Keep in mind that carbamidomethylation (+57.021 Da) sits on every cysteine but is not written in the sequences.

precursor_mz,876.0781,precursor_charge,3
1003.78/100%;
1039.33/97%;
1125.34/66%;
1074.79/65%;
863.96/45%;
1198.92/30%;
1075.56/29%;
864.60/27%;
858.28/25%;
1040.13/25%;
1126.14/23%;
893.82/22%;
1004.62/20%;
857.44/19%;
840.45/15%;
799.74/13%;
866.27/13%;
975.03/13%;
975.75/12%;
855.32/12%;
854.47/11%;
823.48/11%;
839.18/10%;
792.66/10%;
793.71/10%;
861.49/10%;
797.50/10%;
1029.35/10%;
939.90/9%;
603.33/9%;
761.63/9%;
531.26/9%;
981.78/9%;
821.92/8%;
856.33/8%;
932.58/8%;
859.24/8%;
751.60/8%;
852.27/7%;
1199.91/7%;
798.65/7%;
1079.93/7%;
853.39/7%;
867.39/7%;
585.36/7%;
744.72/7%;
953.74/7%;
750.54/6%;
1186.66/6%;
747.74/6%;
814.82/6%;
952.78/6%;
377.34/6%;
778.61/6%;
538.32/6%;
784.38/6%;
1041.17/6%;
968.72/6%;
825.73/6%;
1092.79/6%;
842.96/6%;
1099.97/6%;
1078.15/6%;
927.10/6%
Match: DNFTAAGYTTLEAVVHMSQDDLAR selected as M+1, more likely than not, 75% / DNFTAAGYTTLEAVVHMSQ(+0.98)DDLAR, less likely, 10%
Either deamidation, or the instrument picked a heavier isotope.
Matched peaks under the best match: 792.66 is y14²⁺; 842.96 is y15²⁺; 893.82 is y16²⁺; 975.03 is y17²⁺; 1003.78 is y18²⁺; 1039.33 is y19²⁺; 1074.79 is y20²⁺; 1125.34 is y21²⁺; 1198.92 is y22²⁺; 799.74 is y22³⁺; 377.34 is b3; 840.45 is b8; 531.26 is b5-H2O; 603.33 is b6-NH3

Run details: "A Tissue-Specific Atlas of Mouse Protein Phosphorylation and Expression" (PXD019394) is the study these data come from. This sample is of Mus musculus origin. Experimental condition: run type: fraction series; material: brain; extract: whole proteome, in-gel tryptic digest; fraction: 5. The digest was prepared with trypsin. Fragmentation: CID; instrument: LTQ Orbitrap. Expect fragment mass errors of up to 0.5 m/z.